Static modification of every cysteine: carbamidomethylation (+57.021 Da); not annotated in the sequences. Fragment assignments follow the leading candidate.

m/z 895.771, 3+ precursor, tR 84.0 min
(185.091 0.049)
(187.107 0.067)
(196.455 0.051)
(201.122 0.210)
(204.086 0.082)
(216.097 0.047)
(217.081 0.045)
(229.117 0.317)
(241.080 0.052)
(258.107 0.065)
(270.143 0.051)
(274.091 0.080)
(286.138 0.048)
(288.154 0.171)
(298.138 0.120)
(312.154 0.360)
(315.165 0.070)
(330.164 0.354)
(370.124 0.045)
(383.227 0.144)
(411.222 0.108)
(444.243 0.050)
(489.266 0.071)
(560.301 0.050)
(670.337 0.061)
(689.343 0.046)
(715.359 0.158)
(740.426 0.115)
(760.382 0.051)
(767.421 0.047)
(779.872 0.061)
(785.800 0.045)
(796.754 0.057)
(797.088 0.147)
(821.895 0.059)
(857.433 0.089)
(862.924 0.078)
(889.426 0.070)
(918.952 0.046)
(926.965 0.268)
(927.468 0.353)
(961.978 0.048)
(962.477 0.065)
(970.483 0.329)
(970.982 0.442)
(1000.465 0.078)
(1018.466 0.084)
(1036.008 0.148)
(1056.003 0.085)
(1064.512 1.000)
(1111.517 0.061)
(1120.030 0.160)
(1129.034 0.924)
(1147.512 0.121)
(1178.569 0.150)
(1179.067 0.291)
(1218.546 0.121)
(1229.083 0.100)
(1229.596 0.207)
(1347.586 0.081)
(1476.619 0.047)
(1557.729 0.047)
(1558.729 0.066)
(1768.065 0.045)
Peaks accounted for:
internal SP	185.091
a2	201.122
internal DT	217.081
b2	229.117
internal VEG	286.138
b3-H2O	312.154
b3	330.164
b4-H2O	411.222
y13^2	821.895
y15^2	926.965
y15^2 M+1	927.468
y16-NH3^2	961.978
y16-NH3^2 M+1	962.477
y16^2	970.483
y16^2 M+1	970.982
y17^2	1036.008
y18-NH3^2	1056.003
y18^2	1064.512
y19-H2O^2	1120.030
y19^2	1129.034
y20^2	1178.569
y20^2 M+1	1179.067
y21^2	1229.083
Interpretation: LDTVEGMSPLAQMEEERREHVTK
Confidence: 0.90
PTMs: none
Formula: C111H185N33O40S2
Theoretical neutral mass: 2684.2898 Da
Intensity explained: 65%
Cleavages seen: 8 of 22
Precursor neutral mass: 2684.291 Da
Order taken from the database: L1-D2, P9-L10, A11-K23
Looks chimeric with: SVQEEAEEEAEANLDK (2+), giving b2 187.107, b3 315.165, y4 489.266, y5 560.301, y6 689.343, y7 760.382, y8 889.426, y9 1018.466, y10 1147.512, y11 1218.546, y12 1347.586, y13 1476.619

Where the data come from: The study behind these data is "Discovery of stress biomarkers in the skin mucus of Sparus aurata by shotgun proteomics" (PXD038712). Derived from Sparus aurata. Sample details: material: skin mucus; treatment: hypoxia. Proteins were subjected to digestion with trypsin. The mass spectrometer used for acquisition was Q Exactive.